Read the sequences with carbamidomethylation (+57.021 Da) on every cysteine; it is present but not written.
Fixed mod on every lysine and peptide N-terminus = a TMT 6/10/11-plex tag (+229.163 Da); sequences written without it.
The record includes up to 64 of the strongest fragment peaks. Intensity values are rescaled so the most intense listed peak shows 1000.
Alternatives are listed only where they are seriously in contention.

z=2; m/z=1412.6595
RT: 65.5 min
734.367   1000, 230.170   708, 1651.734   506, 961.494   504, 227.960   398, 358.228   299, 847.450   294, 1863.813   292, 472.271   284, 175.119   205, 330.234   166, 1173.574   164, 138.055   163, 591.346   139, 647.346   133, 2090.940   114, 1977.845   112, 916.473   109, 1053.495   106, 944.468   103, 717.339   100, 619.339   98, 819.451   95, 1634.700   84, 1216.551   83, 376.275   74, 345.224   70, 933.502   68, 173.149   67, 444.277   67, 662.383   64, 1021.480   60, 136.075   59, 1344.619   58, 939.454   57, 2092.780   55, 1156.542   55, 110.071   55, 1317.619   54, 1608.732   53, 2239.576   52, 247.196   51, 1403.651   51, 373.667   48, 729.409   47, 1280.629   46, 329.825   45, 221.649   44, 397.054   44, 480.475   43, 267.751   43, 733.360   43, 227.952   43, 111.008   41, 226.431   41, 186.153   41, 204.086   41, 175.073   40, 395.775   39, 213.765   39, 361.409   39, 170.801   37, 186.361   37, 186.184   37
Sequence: QNFDLNPDGSYQYNYETSNGIR [99%]
Modifications: only the fixed ones
Precursor error: +3.7 ppm
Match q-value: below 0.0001
Matched peaks: 175.119 (y1); 345.224 (y3); 647.346 (y6); 939.454 (y8); 1053.495 (y9); 1216.551 (y10); 1344.619 (y11); 1651.734 (y14); 1863.813 (y16); 1977.845 (y17); 2090.940 (y18); 358.228 (b1); 472.271 (b2); 619.339 (b3); 734.367 (b4); 847.450 (b5); 961.494 (b6); 1173.574 (b8); 1317.619 (b10); 1634.700 (y14-NH3); 717.339 (b4-NH3); 944.468 (b6-NH3); 1156.542 (b8-NH3); 330.234 (a1); 444.277 (a2); 591.346 (a3); 819.451 (a5); 933.502 (a6); 1403.651 (p-H2O++); 136.075 (immonium Y); 230.170 (intact tag)

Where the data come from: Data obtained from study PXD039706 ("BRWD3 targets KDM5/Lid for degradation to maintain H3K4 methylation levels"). The sample material stems from Drosophila melanogaster. Conditions of this sample: material: embryos; time: 18-24 h after egg laying; extract: anti-HA immunoprecipitation; mixed conditions: BRWD3-HA IP and Oregon-R control IP, 3 replicates each. Digested with trypsin. MS/MS on Orbitrap Fusion, fragmentation by HCD.